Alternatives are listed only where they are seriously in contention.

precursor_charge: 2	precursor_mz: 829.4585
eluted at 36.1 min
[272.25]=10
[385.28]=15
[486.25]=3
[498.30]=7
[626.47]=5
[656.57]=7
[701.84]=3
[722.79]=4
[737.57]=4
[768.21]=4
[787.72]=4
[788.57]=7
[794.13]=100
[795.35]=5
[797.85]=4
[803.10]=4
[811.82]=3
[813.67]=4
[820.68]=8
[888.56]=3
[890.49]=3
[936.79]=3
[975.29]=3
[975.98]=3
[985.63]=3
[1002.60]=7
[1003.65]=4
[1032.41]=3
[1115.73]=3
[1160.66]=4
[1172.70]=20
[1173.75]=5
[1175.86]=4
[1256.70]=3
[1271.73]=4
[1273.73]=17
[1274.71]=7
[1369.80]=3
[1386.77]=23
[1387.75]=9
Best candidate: IAAMVGLNDFQILPR
Certainty: very strong, 99%
PTMs: none
Calculated monoisotopic mass: 1656.9021 Da
Error: +0.2 ppm
Assignments:
272.25	y_2
385.28	y_3
498.30	y_4
626.47	y_5
888.56	y_7
1002.60	y_8
1115.73	y_9
1172.70	y_10
1271.73	y_11
737.57	y_13^2
486.25	b_5
656.57	b_7
1160.66	b_11
1273.73	b_12
1386.77	b_13
985.63	y_8-NH3
1256.70	b_12-NH3
1369.80	b_13-NH3
820.68	prec-H2O^2
1003.65	y_8 isotope
1173.75	y_10 isotope
1274.71	b_12 isotope
1387.75	b_13 isotope

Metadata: Organism of origin: Eubacterium limosum. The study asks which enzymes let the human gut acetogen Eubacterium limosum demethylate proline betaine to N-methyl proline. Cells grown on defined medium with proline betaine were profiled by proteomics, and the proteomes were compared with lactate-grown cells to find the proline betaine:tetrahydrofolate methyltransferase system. Sample conditions: strain: ATCC 8486; material: cells; medium: defined medium with 50 mM proline betaine; treatment: growth substrate proline betaine. The digestion used trypsin. Data acquired on Orbitrap Fusion. Fragment masses are of low resolution, good to about 0.5 m/z.